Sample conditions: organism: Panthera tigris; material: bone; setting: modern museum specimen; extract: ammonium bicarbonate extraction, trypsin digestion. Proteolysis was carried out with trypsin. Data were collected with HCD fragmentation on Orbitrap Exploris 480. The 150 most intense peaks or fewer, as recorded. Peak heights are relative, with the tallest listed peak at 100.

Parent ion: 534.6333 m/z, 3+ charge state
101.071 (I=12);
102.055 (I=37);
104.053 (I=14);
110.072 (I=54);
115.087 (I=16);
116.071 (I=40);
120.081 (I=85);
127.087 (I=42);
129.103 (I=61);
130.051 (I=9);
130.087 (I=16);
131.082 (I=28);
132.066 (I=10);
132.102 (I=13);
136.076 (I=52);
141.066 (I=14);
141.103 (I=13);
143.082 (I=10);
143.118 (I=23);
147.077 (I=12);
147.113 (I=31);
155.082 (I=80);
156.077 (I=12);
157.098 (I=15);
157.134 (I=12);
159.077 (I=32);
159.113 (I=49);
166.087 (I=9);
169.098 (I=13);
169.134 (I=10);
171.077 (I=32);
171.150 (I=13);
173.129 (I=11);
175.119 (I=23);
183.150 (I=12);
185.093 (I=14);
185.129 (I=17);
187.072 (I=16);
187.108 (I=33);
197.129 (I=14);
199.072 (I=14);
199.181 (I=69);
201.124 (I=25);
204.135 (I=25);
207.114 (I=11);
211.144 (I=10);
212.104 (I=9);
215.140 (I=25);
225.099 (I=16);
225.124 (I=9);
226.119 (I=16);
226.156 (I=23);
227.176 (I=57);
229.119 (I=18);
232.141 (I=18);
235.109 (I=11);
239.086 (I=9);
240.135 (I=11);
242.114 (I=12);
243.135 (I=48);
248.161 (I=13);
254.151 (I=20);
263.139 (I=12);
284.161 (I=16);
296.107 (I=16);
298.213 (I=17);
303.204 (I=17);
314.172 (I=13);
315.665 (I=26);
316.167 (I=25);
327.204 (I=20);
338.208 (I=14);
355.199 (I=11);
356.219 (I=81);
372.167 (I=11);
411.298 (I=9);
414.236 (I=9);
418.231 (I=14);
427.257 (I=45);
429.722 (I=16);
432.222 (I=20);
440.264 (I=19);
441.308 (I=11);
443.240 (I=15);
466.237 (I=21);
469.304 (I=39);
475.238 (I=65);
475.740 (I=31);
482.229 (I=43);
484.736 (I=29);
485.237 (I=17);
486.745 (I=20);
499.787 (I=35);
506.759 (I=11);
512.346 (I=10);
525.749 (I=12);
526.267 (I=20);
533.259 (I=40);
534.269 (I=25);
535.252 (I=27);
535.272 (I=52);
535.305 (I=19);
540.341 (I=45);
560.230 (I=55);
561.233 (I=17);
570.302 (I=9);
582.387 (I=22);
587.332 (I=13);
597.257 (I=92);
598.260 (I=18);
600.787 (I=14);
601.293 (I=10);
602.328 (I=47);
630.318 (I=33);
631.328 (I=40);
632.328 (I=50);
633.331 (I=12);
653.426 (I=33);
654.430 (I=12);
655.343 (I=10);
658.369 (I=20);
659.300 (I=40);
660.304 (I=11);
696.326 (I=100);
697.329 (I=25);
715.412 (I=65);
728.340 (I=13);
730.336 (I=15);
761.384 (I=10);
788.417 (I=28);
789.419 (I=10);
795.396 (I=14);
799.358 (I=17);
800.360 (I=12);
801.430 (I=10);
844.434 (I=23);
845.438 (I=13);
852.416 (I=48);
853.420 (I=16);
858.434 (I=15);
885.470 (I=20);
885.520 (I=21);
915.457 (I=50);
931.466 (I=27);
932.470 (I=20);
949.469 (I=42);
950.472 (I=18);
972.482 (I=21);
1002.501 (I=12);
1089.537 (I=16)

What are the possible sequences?
ILELLAPGVVDSM[Oxidation]TK (0.99)

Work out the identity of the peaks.
696.326: y6
597.257: y5
356.219: b3
199.181: a2
475.238: y9^2+
129.103: y1-H2O
227.176: b2
632.328: y6-CH4SO
852.416: y8
427.257: internal ELLA
482.229: y4
949.469: y9
116.071: y2-NH3^2+
533.259: y5-CH4SO
469.304: b4
102.055: E immonium
653.426: b6
475.740: y9^2+ iso1
147.113: y1
788.417: y8-CH4SO
931.466: y9-H2O
697.329: y6 iso1
582.387: b5
466.237: y9-H2O^2+
254.151: internal PGV
885.470: y9-CH4SO
932.470: y9-H2O iso1
950.472: y9 iso1
598.260: y5 iso1
298.213: internal LLA
130.087: y1-NH3
226.119: internal APG
853.420: y8 iso1
443.240: y9-CH4SO^2+
795.396: y7
338.208: b3-H2O
104.053: M immonium
418.231: y4-CH4SO
248.161: y2
314.172: internal VVD
1002.501: y10-H2O
633.331: y6-CH4SO iso1
654.430: b6 iso1
441.308: a4
789.419: y8-CH4SO iso1

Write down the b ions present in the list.
b2, b3, b4, b5 and b6.

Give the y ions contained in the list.
y1, y2, y4, y5, y6, y7, y8 and y9.

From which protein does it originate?
Serpin family B member 1 (SERPINB1, A0A8C8XWS9, Panthera leo), residues 220 to 234 (other genes whose proteins hold it: 2).